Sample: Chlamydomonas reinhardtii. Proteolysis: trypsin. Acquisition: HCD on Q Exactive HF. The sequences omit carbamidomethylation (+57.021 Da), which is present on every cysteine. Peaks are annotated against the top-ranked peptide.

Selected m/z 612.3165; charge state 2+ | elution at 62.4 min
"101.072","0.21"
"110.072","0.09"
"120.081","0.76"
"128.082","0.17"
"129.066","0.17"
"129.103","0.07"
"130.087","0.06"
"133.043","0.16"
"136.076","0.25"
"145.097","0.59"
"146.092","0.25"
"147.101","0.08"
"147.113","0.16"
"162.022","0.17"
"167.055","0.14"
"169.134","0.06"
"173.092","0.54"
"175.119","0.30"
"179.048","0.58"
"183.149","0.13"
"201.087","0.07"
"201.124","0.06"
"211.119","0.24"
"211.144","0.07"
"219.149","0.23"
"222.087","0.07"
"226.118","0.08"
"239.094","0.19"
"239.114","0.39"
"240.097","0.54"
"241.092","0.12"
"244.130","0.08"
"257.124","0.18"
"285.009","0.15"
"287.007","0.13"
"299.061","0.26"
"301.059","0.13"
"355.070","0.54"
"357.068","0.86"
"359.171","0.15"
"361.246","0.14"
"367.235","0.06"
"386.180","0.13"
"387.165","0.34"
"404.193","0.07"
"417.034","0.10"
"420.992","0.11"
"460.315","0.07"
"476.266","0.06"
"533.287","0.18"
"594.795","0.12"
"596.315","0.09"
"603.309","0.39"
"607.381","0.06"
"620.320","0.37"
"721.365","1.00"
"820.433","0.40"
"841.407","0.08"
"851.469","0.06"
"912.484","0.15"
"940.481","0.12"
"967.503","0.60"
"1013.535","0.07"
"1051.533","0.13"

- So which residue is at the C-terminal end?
  The residue is arginine (R).

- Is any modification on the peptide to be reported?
  None to report.

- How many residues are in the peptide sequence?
  11 residues.

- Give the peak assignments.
  175.119 y1, 476.266 y4, 533.287 y5, 620.320 y6, 721.365 y7, 820.433 y8, 967.503 y9, 257.124 b2, 404.193 b3, 239.114 b2-H2O, 240.097 b2-NH3, 386.180 b3-H2O, 387.165 b3-NH3, 101.072 a1, 603.309 parent-H2O 2+, 201.124 internal VT, 120.081 immonium F

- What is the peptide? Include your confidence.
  {"QQFVTSGGLMR": 0.99}
Likely interfering peptide: TAAENEFVTLK, charge 2, m/z 611.82; its peaks: 147.113 y1, 173.092 b2, 244.130 b3, 361.246 y3, 460.315 y4, 607.381 y5